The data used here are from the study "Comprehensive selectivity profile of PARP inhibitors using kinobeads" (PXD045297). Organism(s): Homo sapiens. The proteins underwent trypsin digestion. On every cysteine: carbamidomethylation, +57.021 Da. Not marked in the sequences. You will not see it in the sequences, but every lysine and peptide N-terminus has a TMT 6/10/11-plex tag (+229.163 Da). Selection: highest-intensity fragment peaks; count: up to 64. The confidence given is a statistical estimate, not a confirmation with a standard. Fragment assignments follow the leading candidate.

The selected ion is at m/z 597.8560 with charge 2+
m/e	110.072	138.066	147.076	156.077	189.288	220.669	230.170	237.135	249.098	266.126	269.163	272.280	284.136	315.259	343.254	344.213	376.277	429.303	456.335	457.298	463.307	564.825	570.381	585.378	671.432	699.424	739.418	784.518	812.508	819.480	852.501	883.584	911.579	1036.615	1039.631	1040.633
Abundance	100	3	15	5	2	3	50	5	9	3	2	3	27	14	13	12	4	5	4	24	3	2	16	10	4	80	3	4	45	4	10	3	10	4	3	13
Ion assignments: 110.072 (imm. H), 147.076 (y1), 230.170 (intact tag), 237.135 (int VH), 266.126 (y2-18), 284.136 (y2), 344.213 (b1), 429.303 (a2), 457.298 (b2), 570.381 (b3), 671.432 (a4), 699.424 (b4), 784.518 (a5), 812.508 (b5), 883.584 (a6), 911.579 (b6)
Peptide candidates: {"NIIELVHQ": "99%"}
Formula: C51[13C]4H92N13[15N]O15 | Precursor error: +0.3 ppm | Matched intensity: 78% | Source protein: Tyrosine-protein kinase SYK (SYK, P43405) | Cleavage: one end was not made by the enzyme | Stretches of unproven order: none